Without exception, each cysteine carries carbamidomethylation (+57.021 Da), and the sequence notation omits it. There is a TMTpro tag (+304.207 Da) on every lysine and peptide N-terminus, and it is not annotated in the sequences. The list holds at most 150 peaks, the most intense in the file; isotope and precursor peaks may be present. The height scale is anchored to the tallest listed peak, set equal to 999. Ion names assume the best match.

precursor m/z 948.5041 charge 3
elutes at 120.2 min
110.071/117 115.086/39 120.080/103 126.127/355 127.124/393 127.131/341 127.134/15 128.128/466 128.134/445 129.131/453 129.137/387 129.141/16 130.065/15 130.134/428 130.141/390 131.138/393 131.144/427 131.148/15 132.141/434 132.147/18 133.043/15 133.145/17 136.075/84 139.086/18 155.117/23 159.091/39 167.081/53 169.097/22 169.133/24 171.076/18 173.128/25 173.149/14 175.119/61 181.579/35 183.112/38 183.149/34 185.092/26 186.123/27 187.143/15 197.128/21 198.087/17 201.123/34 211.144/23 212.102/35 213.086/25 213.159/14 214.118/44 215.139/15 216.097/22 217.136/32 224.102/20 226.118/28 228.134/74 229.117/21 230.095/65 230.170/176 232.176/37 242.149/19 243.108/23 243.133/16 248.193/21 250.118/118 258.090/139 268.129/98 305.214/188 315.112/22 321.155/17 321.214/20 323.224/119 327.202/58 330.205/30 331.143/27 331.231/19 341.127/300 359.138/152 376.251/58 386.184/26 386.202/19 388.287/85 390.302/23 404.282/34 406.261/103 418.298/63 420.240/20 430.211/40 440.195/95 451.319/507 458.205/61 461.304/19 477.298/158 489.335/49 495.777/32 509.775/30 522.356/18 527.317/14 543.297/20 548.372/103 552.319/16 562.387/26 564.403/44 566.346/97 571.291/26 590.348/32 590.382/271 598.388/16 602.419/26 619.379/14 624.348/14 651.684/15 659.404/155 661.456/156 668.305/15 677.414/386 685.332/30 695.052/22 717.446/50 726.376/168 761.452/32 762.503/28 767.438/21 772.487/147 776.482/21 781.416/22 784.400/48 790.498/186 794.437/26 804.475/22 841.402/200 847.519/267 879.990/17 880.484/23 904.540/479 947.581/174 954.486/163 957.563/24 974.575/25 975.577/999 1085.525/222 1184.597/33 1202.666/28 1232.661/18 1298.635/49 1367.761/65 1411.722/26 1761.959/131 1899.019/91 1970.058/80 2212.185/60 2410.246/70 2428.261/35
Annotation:
y1 +K 451.319
y2 +D 566.346
y3 +C 726.376
y4 +D 841.402
y5 +L 954.486
y6 +M 1085.525
y7 +V 1184.597
y8 +N 1298.635
y9 +L 1411.722
b1 +T 406.261
b2 +A 477.298
b3 +L 590.382
b4 +S 677.414
b5 +I 790.498
b6 +G 847.519
b7 +G 904.540
b8 +A 975.577
b10 +PC 1232.661
b4-H2O 659.404
b5-H2O 772.487
b8-H2O 957.563
a3 562.387
a5 762.503
a8 947.581
int AP 169.097
int LS-CO 173.128
int LS-H2O 183.112
int NV-CO 186.123
int LS 201.123
int VL 213.159
int NV 214.118
int GAP 226.118
int LN 228.134
int LD 229.117
int PC-CO 230.095
int PC 258.090
int VLN 327.202
int PCT-H2O 341.127
int PCT 359.138
int PCTV 458.205
int PCTVL 571.291
int PCTVLN 685.332
Imm-C(cam) 133.043
whole tag 305.214
reporter 126.127
reporter 127.124
reporter 127.131
reporter 127.134
reporter 128.128
reporter 128.134
reporter 129.131
reporter 129.137
reporter 129.141
reporter 130.134
reporter 130.141
reporter 131.138
reporter 131.144
reporter 131.148
reporter 132.141
reporter 132.147
reporter 133.145
Interpretation: TALSIGGAPCTVLNVMLDCDK [99%]
Mods: only the fixed ones; Monoisotopic mass: 2842.4888 Da; Bond coverage: 18 of 20; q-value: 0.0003; Neutral mass: 2842.490 Da; Stretches of unproven order: P9-C10, T11-V12

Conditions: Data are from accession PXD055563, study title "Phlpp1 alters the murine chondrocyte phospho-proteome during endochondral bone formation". Sample source (organism): Mus musculus. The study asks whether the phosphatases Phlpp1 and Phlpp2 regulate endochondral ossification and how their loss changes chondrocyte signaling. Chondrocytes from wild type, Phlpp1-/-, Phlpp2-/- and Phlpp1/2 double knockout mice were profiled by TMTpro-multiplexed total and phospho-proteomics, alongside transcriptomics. Sample details: material: chondrocytes; extract: total protein (unenriched); fraction: 01. enzyme=trypsin. Run on Orbitrap Fusion Lumos.